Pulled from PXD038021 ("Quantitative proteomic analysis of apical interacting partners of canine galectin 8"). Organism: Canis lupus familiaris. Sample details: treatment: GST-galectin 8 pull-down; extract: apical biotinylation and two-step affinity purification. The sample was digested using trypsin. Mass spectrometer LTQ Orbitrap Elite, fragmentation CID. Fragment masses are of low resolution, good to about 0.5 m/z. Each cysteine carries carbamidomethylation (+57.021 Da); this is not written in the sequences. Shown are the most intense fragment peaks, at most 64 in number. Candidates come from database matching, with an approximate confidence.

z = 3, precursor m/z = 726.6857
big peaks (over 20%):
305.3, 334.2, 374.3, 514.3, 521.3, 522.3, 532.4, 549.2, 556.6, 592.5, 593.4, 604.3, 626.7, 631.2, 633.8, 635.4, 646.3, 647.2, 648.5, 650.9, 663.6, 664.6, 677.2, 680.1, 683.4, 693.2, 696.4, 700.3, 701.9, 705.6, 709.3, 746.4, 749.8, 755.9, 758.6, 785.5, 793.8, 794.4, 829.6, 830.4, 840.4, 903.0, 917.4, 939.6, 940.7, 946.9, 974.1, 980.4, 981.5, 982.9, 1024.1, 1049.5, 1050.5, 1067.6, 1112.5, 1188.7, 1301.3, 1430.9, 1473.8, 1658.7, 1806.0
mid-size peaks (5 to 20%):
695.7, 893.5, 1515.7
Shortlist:
- ITAFEDYVQSM(ox)DVAAFNKI - 99%
PTMs: oxidation on M11
Elemental formula: C98H148N22O32S
Monoisotopic mass: 2177.0351 Da
Matched intensity: 39%
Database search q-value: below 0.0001
Organism: Canis lupus
Observed mass: 2177.035 Da
Order not fixed by the main ion series: I1-T2, F4-D6, S10-V13, N17-K18
Identified fragments: 374.3 [y3], 521.3 [y4], 592.5 [y5], 663.6 [y6], 556.6 [y10++], 946.9 [y16++], 982.9 [y17++], 677.2 [b6], 840.4 [b7], 939.6 [b8], 1067.6 [b9], 1515.7 [b13], 758.6 [b13++], 793.8 [b14++], 829.6 [b15++], 903.0 [b16++], 1024.1 [b18++], 522.3 [y4 13C], 664.6 [y6 13C], 940.7 [b8 13C]